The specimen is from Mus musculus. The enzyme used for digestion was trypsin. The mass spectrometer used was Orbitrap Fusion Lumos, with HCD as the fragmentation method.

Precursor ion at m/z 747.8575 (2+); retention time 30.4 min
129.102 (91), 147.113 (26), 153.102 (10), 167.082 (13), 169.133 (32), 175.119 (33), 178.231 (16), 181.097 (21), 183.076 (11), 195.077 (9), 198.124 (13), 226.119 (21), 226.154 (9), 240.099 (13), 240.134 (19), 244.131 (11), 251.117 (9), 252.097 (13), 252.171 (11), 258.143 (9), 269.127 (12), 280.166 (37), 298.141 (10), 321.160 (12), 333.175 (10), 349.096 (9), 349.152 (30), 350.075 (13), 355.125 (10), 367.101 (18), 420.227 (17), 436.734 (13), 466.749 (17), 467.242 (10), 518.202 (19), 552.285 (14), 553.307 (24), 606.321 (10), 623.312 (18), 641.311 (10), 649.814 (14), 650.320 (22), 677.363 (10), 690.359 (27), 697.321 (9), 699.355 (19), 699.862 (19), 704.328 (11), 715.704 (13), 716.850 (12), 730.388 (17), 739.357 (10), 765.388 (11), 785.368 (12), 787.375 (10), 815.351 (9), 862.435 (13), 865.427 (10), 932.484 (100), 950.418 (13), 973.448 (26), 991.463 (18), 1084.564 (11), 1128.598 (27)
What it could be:
#1 QGT(+79.97)PVPASGPAAAYK | very likely, 90%
Mods: phosphorylation on T3
Assigned peaks: 932.484 y(10)+; 129.102 y(1)-H2O+; 1128.598 y(12)+; 147.113 y(1)+; 226.119 int(GPA); 240.134 int(PAA); 367.101 b(3)+; 466.749 y(10)++; 350.075 b(3)-NH3+; 269.127 b(3)-H3PO4+; 677.363 y(7)+; 606.321 y(13)-H3PO4++